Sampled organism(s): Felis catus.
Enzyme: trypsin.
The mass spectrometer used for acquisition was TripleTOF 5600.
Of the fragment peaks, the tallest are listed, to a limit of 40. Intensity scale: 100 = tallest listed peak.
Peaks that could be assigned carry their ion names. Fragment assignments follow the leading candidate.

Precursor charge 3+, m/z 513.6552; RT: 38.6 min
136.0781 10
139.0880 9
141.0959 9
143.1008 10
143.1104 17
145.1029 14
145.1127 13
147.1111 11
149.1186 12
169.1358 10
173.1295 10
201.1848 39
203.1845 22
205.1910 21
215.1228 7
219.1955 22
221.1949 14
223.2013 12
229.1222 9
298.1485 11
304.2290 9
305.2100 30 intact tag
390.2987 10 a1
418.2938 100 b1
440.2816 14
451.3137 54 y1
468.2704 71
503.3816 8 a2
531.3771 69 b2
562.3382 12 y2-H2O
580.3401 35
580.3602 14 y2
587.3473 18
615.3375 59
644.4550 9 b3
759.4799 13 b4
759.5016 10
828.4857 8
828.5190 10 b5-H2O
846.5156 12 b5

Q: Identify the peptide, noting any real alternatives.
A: [iTRAQ8plex]-LLIDSLEK[iTRAQ8plex]
Est. probability: 99%
Alternative assignments: none

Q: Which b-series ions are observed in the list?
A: b1, b2, b3, b4 and b5.